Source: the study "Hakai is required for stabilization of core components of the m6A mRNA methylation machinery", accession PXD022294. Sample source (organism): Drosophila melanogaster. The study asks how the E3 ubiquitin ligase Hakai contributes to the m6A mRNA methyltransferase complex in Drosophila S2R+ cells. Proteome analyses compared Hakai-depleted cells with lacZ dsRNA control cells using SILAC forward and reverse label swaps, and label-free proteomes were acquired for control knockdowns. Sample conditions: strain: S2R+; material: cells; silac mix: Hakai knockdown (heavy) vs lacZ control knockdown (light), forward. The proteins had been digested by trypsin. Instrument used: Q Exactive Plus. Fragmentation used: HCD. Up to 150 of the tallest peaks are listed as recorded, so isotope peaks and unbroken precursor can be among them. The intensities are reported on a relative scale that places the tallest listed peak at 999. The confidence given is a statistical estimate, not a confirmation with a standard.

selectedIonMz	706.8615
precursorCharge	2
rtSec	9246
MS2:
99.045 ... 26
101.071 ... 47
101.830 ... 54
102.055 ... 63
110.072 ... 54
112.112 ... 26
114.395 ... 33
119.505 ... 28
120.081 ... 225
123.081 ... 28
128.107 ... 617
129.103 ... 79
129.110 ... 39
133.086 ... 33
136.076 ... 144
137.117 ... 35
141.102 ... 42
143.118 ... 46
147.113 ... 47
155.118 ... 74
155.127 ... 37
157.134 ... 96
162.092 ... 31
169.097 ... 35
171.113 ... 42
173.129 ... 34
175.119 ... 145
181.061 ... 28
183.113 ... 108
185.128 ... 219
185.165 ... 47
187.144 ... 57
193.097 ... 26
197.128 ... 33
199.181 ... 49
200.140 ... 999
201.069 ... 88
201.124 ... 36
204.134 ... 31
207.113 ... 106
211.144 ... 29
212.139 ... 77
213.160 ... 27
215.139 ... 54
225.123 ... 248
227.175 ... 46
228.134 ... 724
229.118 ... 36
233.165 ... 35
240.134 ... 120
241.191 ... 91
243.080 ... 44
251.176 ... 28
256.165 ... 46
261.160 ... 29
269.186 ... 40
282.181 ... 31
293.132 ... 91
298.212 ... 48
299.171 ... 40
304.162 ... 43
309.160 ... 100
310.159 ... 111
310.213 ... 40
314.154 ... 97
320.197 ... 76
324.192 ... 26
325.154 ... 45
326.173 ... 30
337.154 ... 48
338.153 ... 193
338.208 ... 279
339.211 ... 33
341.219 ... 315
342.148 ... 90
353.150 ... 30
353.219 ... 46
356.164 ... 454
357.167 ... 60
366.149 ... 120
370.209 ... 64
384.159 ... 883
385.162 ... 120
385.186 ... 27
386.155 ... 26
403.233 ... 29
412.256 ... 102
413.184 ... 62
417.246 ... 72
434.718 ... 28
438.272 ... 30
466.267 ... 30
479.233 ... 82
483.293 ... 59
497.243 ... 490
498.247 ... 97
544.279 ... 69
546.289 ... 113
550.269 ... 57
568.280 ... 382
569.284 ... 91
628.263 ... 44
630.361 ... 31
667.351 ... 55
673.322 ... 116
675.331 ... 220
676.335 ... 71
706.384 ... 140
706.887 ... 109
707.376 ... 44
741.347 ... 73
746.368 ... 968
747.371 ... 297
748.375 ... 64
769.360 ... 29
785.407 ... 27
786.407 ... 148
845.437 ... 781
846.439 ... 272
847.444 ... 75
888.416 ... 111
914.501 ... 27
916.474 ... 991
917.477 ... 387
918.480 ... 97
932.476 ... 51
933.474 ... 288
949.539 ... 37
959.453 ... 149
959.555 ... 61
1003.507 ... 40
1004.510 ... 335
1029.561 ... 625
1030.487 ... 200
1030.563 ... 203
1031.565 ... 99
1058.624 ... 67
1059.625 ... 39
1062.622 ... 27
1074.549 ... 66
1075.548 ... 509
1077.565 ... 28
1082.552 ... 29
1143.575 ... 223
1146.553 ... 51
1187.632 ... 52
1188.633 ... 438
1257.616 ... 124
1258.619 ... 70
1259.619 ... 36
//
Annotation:
  102.055 imm(E)
  128.107 a1
  129.110 a1 13C
  143.118 AV-CO internal
  157.134 LA-CO internal
  171.113 AV internal
  175.119 y1
  185.128 LA internal
  304.162 y2
  314.154 C(nem)L-CO internal
  342.148 C(nem)L internal
  356.164 a2
  357.167 a2 13C
  366.149 b2-H2O
  384.159 b2
  385.162 b2 13C
  413.184 C(nem)LA internal
  417.246 y3
  479.233 b3-H2O
  497.243 b3
  498.247 b3 13C
  546.289 y4
  550.269 b4-H2O
  568.280 b4
  569.284 b4 13C
  667.351 b5
  675.331 y5
  676.335 y5 13C
  746.368 y6
  747.371 y6 13C
  748.375 y6 13C2
  845.437 y7
  846.439 y7 13C
  847.444 y7 13C2
  916.474 y8
  917.477 y8 13C
  918.480 y8 13C2
  1029.561 y9
  1030.563 y9 13C
  1031.565 y9 13C2
  1257.616 y10
  1258.619 y10 13C
  1259.619 y10 13C2
Best hit: (ac)-LC(nem)LAVAEELER, probability 85%
Modifications: acetylation on the N-terminus and N-ethylmaleimide on C2 | Formula: C61H101N15O21S | Monoisotopic mass: 1411.7017 Da | Precursor mass error: +4.8 ppm | Explained intensity: 50% | Order not fixed by the main ion series: none